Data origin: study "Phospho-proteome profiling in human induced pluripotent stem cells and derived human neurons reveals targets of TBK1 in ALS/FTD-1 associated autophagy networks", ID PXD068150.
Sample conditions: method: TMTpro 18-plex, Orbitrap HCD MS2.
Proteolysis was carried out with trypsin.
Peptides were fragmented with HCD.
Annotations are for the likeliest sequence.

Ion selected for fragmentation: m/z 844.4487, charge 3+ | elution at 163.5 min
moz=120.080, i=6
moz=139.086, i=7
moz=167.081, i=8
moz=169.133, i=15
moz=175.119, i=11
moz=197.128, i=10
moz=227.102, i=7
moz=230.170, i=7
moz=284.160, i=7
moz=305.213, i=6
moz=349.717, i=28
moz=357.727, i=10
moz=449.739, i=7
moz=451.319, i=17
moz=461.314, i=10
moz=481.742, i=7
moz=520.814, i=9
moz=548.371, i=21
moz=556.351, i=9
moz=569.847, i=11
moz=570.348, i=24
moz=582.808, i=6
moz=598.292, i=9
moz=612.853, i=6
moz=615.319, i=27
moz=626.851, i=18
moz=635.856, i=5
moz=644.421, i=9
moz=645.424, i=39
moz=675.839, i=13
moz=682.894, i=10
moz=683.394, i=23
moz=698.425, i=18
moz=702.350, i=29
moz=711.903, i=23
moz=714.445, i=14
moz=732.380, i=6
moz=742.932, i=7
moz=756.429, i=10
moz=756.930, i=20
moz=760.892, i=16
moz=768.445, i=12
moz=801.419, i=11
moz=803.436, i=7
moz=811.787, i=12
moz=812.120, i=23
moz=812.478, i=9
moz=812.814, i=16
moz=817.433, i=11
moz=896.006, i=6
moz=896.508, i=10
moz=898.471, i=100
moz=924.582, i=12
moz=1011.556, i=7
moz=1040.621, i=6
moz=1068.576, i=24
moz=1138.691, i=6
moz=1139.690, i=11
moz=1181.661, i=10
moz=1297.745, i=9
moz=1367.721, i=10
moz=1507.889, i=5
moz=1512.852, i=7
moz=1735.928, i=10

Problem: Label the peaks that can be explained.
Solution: 898.471 y_9; 702.350 y_7; 349.717 b_4-H3PO4^2; 615.319 y_6; 1068.576 y_11; 711.903 b_12-H3PO4^2; 812.120 p-H3PO4^3+i; 683.394 b_11-H3PO4^2; 698.425 b_4-H3PO4; 626.851 b_10-H3PO4^2; 760.892 b_12^2; 169.133 PV-CO internal; 675.839 b_10^2; 768.445 b_13-H3PO4^2; 811.787 p-H3PO4^3; 175.119 y_1; 801.419 y_8; 817.433 b_13^2; 461.314 b_1; 1367.721 y_14; 197.128 PV internal; 1735.928 y_18; 1181.661 y_12; 598.292 y_6-NH3; 449.739 y_9^2; 481.742 b_6-H2O^2; 284.160 PVS internal; 1011.556 y_10; 582.808 b_8^2; 305.213 cleaved tag; 732.380 b_11^2

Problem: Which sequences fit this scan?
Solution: [TMTpro]-RPAS[Phospho]PSALGELGLPVSPGSAQR
Chance of being right: 99%
Also possible: nothing close

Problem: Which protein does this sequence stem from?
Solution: Undifferentiated embryonic cell transcription factor 1 (UTF1, Q5T230), residues 39 to 60.

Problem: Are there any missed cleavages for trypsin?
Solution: Zero.

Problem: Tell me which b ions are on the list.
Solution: b1, b8, b10, b11, b12 and b13.